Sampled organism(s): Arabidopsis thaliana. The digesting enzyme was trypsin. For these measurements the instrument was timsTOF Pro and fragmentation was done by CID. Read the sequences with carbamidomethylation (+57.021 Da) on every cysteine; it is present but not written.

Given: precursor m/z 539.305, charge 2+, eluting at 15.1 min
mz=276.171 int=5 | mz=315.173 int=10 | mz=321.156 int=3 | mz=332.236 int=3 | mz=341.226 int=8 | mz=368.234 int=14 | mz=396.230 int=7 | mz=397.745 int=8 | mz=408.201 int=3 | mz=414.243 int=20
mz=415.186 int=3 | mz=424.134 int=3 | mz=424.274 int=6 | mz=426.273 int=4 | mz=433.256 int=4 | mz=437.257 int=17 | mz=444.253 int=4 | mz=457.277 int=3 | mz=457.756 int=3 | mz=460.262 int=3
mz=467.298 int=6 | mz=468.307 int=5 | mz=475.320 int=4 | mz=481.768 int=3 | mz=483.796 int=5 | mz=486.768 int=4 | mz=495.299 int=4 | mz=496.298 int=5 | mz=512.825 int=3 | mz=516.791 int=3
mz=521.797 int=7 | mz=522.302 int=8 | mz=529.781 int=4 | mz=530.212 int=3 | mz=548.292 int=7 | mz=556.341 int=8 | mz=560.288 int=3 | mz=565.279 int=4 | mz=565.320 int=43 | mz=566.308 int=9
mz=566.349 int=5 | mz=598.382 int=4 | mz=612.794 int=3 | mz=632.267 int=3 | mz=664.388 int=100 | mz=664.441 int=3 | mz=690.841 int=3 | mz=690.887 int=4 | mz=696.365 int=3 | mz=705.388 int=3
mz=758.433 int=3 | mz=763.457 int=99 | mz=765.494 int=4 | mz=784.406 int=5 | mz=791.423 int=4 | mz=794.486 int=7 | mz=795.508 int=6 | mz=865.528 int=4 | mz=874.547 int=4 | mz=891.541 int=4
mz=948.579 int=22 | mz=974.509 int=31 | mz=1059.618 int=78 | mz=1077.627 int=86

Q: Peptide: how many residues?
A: Residue count: 9.

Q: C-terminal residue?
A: It is arginine (R).

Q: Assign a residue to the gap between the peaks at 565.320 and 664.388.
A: Delta = 99.068; match: valine (V) (residue mass 99.068).

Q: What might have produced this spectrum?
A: EGKVVQVYR, 0.99

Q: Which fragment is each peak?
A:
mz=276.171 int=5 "unassigned" | mz=315.173 int=10 "b(3)" | mz=321.156 int=3 "unassigned" | mz=332.236 int=3 "unassigned" | mz=341.226 int=8 "unassigned" | mz=368.234 int=14 "unassigned" | mz=396.230 int=7 "b(4)-H2O" | mz=397.745 int=8 "unassigned" | mz=408.201 int=3 "unassigned" | mz=414.243 int=20 "b(4)"
mz=415.186 int=3 "unassigned" | mz=424.134 int=3 "unassigned" | mz=424.274 int=6 "unassigned" | mz=426.273 int=4 "unassigned" | mz=433.256 int=4 "unassigned" | mz=437.257 int=17 "y(3)" | mz=444.253 int=4 "unassigned" | mz=457.277 int=3 "unassigned" | mz=457.756 int=3 "unassigned" | mz=460.262 int=3 "unassigned"
mz=467.298 int=6 "unassigned" | mz=468.307 int=5 "unassigned" | mz=475.320 int=4 "unassigned" | mz=481.768 int=3 "unassigned" | mz=483.796 int=5 "unassigned" | mz=486.768 int=4 "unassigned" | mz=495.299 int=4 "b(5)-H2O" | mz=496.298 int=5 "unassigned" | mz=512.825 int=3 "unassigned" | mz=516.791 int=3 "unassigned"
mz=521.797 int=7 "unassigned" | mz=522.302 int=8 "unassigned" | mz=529.781 int=4 "unassigned" | mz=530.212 int=3 "unassigned" | mz=548.292 int=7 "y(4)-NH3" | mz=556.341 int=8 "unassigned" | mz=560.288 int=3 "unassigned" | mz=565.279 int=4 "unassigned" | mz=565.320 int=43 "y(4)" | mz=566.308 int=9 "unassigned"
mz=566.349 int=5 "unassigned" | mz=598.382 int=4 "unassigned" | mz=612.794 int=3 "unassigned" | mz=632.267 int=3 "unassigned" | mz=664.388 int=100 "y(5)" | mz=664.441 int=3 "unassigned" | mz=690.841 int=3 "unassigned" | mz=690.887 int=4 "unassigned" | mz=696.365 int=3 "unassigned" | mz=705.388 int=3 "unassigned"
mz=758.433 int=3 "unassigned" | mz=763.457 int=99 "y(6)" | mz=765.494 int=4 "unassigned" | mz=784.406 int=5 "unassigned" | mz=791.423 int=4 "unassigned" | mz=794.486 int=7 "unassigned" | mz=795.508 int=6 "unassigned" | mz=865.528 int=4 "unassigned" | mz=874.547 int=4 "unassigned" | mz=891.541 int=4 "unassigned"
mz=948.579 int=22 "y(8)" | mz=974.509 int=31 "unassigned" | mz=1059.618 int=78 "unassigned" | mz=1077.627 int=86 "p"